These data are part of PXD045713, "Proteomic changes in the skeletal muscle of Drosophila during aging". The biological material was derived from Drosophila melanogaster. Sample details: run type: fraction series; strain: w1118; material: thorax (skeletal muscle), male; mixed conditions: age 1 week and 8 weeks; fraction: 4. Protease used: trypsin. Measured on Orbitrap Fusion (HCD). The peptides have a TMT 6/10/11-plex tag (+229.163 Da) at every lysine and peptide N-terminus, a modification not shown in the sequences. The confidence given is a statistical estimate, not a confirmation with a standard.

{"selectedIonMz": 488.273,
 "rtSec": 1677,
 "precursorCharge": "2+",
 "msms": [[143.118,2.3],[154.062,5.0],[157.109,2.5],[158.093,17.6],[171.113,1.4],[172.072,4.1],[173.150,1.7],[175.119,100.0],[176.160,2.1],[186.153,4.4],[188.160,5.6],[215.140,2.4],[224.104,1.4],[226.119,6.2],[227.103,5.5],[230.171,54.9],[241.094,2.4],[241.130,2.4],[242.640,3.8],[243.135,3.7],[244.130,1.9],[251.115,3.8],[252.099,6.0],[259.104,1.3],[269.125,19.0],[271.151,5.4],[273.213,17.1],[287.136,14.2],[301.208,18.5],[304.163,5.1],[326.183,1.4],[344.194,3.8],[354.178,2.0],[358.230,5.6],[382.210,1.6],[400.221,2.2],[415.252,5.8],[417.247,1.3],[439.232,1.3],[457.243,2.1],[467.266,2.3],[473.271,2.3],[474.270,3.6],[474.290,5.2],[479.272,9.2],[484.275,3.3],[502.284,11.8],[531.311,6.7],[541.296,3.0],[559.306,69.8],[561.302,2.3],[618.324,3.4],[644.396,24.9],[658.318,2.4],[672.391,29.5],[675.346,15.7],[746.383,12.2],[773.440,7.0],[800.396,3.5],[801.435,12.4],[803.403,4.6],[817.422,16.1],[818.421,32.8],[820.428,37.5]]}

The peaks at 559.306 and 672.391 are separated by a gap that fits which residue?
gap=113.085; residue=leucine or isoleucine (L/I); residue mass=113.084

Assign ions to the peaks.
175.119 [y1], 304.163 [y2], 417.247 [y3], 474.270 [y4], 561.302 [y5], 618.324 [y6], 675.346 [y7], 301.208 [b1], 358.230 [b2], 415.252 [b3], 502.284 [b4], 559.306 [b5], 672.391 [b6], 801.435 [b7], 157.109 [y1-H2O], 158.093 [y1-NH3], 287.136 [y2-NH3], 400.221 [y3-NH3], 457.243 [y4-NH3], 658.318 [y7-NH3], 484.275 [b4-H2O], 541.296 [b5-H2O], 273.213 [a1], 474.290 [a4], 531.311 [a5], 644.396 [a6], 773.440 [a7], 479.272 [precursor-H2O 2+], 143.118 [GL-CO internal], 171.113 [GL internal], 215.140 [LE-CO internal], 243.135 [LE internal], 259.104 [GGSG internal], 230.171 [tag ion]

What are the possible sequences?
AGGSGLER (98%)

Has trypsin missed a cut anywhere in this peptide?
Zero missed sites.

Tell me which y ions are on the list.
y1, y2, y3, y4, y5, y6 and y7.

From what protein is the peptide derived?
Filamin-A (cher, Q9VEN1), residues 1809 to 1816 (not unique: other genes encoding it, 2).